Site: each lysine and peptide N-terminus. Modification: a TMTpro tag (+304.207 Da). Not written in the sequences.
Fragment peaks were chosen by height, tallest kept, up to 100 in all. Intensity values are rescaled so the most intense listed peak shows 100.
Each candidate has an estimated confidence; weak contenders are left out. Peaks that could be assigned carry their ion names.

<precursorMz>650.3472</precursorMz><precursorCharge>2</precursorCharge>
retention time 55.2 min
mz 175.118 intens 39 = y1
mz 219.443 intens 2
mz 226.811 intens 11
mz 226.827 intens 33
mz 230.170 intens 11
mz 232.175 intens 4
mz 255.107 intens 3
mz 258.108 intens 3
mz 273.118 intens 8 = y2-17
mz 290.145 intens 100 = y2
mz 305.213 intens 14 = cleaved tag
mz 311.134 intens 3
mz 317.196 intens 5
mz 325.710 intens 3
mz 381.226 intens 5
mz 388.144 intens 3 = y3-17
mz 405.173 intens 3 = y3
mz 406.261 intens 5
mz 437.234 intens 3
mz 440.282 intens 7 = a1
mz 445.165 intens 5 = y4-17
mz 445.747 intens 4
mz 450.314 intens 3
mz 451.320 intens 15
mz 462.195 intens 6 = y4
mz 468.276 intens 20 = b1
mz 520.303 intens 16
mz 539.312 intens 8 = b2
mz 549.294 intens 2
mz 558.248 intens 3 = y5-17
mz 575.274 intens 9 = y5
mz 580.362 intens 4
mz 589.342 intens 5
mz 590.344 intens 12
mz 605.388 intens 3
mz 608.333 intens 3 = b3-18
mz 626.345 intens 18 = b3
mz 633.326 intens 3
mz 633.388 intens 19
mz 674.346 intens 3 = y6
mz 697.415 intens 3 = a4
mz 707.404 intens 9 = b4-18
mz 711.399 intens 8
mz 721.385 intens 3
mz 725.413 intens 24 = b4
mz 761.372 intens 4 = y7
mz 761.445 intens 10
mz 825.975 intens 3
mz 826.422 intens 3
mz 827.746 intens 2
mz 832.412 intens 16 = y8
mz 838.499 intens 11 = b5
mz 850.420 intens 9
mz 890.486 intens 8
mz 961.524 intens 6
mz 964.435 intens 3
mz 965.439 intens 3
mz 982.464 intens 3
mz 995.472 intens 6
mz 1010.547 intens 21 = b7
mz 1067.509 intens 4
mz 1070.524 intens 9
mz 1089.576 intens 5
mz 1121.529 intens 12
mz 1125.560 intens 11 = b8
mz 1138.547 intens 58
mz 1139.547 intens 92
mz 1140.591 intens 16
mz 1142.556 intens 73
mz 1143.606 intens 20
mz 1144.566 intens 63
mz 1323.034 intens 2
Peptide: YASVLGDDR
ID confidence: confident, 99%
Formula: C50[13C]7H91N13[15N]2O19; Calculated monoisotopic mass: 1298.6791 Da; Cleavages seen: 8 of 8; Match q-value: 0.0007; Observed mass: 1298.680 Da

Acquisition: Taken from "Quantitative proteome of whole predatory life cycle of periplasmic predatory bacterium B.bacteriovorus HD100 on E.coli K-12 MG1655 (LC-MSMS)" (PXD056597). The analysed material came from Bdellovibrio bacteriovorus HD100. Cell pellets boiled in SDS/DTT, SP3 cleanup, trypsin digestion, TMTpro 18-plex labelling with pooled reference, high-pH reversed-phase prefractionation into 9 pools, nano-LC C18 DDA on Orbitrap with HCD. Sample conditions: strain: HD100 and K-12 MG1655; material: cell pellet; genotype: wild type; medium: Ca/HEPES buffer. Protein cleavage by trypsin. Which instrument? Orbitrap Fusion Lumos.